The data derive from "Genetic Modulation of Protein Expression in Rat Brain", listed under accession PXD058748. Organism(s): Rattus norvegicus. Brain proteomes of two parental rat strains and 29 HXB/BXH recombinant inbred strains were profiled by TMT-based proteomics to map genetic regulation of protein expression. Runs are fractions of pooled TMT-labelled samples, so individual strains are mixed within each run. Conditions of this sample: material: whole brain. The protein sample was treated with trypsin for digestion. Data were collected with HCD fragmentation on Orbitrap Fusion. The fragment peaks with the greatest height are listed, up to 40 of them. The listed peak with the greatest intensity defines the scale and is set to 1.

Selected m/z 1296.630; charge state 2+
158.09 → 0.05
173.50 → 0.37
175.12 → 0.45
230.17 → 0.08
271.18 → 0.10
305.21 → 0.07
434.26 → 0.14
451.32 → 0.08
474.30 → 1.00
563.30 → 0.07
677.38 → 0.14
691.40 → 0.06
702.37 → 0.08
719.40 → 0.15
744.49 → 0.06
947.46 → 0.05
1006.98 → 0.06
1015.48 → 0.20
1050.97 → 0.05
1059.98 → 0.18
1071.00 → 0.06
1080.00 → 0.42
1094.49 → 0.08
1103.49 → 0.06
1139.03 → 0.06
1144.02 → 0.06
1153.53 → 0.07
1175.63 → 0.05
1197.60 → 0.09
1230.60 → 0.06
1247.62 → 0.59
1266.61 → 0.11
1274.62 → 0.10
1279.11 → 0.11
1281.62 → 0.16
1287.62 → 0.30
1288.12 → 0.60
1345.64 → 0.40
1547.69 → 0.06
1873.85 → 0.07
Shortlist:
  [TMTpro]-EERPTQSDSFSGFSGSDSVLR - 90%
Molecular formula: C103[13C]7H171N29[15N]2O41
Protein match: Raftlin family member 2 (Rftn2, A0ABK0LKZ9)
Position in protein: 457-477
Protein's organism: Rattus norvegicus
Measured neutral mass: 2591.245 Da
Order not shown by the fragments: P4-Q6, S7-D8, S9-D17, V19-L20
Marked peaks:
y1 +R	175.12
y4 +SVL	474.30
y13	1345.64
y15 +SD	1547.69
y18 +PTQ	1873.85
y19(2+) +R	1015.48
y20(2+) +E	1080.00
b1 +[TMTpro]-E	434.26
b2 +E	563.30
b3 +R	719.40
b8	1247.62
b17(2+)	1059.98
b18(2+) +S	1103.49
y1-NH3	158.09
y2-NH3	271.18
y19-NH3(2+)	1006.98
y20-H2O(2+)	1071.00
b3-NH3	702.37
b8-NH3	1230.60
b17-H2O(2+)	1050.97
b18-H2O(2+)	1094.49
b19-H2O(2+)	1144.02
a3	691.40
precursor-H2O(2+)	1287.62
precursor-NH3(2+)	1288.12
intact tag	305.21